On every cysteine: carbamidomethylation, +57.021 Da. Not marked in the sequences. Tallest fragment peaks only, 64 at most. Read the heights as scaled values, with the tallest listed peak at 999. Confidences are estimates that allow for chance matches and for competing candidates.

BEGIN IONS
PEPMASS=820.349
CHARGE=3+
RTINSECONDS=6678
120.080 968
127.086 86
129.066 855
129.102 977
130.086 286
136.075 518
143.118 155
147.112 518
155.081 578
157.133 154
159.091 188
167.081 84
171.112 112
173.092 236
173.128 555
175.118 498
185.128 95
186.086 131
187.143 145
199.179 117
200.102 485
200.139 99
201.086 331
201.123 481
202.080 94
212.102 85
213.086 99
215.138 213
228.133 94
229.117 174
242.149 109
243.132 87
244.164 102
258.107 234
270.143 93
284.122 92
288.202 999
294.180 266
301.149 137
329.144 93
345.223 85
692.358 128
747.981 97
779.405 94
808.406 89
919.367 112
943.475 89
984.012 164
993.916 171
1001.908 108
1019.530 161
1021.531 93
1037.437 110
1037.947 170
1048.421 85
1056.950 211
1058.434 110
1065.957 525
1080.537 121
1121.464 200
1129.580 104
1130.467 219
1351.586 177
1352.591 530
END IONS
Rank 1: AGAEGSSNVFSMFDQTQIQEFK with a calcium ion in place of two protons (+37.947 Da) (unlocalised)
Chance of being right: 40%
Runners-up: anything else - 60%
Fragment ions: 120.080 -> immonium F | 129.066 -> b2+ | 129.102 -> y1-H2O+ | 130.086 -> y1-NH3+ | 147.112 -> y1+ | 200.102 -> b3+ | 258.107 -> int(GAE) | 294.180 -> y2+ | 301.149 -> a4+ | 329.144 -> b4+ | 1021.531 -> y8+ | 1037.437 -> y17++ | 1037.947 -> y17++ isotope | 1056.950 -> y18-H2O++ | 1065.957 -> y18++ | 1130.467 -> y19++

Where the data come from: Sample organism: Mus musculus. The study examines how pancreatic cancer-induced cachexia changes the active kinome of skeletal muscle. Mice received orthotopic pancreatic cancer cells or a sham surgery. Quadriceps muscle was collected when tumour-bearing mice showed cachexia and was profiled by kinase inhibitor bead enrichment and LC-MS/MS. Conditions of this sample: strain: C57BL/6J; material: quadriceps muscle; extract: multiplexed kinase inhibitor bead enrichment. Proteins were cut into peptides with trypsin. Recorded with HCD fragmentation (instrument: Q Exactive HF).